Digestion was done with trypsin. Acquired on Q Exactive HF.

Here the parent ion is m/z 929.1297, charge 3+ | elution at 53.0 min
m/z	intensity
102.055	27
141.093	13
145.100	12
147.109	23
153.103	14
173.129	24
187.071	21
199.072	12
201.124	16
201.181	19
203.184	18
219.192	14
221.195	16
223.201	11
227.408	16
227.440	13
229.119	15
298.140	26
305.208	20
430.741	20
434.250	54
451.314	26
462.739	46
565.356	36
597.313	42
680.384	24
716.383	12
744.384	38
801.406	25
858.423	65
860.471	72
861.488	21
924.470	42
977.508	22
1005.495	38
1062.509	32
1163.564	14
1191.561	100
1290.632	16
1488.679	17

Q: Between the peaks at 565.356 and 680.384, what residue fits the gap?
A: Taking the difference yields 115.028, in agreement with aspartate (D), residue mass 115.027.

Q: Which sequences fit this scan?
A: [iTRAQ8plex]-EYFGGFGEVESIELPM[Oxidation]DNK[iTRAQ8plex]
Chance of being right: 99%

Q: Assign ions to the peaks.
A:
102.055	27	immonium E
141.093	13	n/a
145.100	12	n/a
147.109	23	n/a
153.103	14	n/a
173.129	24	internal-SI-CO
187.071	21	internal-GE
199.072	12	n/a
201.124	16	internal-SI
201.181	19	n/a
203.184	18	n/a
219.192	14	n/a
221.195	16	n/a
223.201	11	n/a
227.408	16	n/a
227.440	13	n/a
229.119	15	internal-EV
298.140	26	n/a
305.208	20	n/a
430.741	20	y5-CH4SO(2+)
434.250	54	b1
451.314	26	y1
462.739	46	y5(2+)
565.356	36	y2
597.313	42	b2
680.384	24	y3
716.383	12	a3
744.384	38	b3
801.406	25	b4
858.423	65	b5
860.471	72	y5-CH4SO
861.488	21	n/a
924.470	42	y5
977.508	22	n/a
1005.495	38	b6
1062.509	32	b7
1163.564	14	a8
1191.561	100	b8
1290.632	16	b9
1488.679	17	b11-H2O

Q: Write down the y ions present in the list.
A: y1, y2, y3 and y5.

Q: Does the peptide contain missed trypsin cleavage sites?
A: Missed cleavages: none.